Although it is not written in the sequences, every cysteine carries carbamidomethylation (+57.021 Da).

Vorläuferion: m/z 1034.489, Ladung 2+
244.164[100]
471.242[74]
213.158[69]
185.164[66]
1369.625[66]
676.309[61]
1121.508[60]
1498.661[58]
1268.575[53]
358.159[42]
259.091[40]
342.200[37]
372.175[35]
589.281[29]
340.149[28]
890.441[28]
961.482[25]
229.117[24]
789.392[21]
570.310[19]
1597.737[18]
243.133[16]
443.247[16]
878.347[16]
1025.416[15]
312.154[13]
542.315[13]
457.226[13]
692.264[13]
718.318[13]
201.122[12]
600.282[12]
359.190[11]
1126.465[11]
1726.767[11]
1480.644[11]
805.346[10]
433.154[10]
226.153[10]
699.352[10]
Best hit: no confident match
Precursor neutral mass: 2066.963 Da

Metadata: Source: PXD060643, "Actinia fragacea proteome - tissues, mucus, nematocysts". Sample species: Actinia fragacea. Sample details: extract: SDT buffer protein extract, trypsin digest. Proteins were subjected to digestion with trypsin. Run on Q Exactive HF.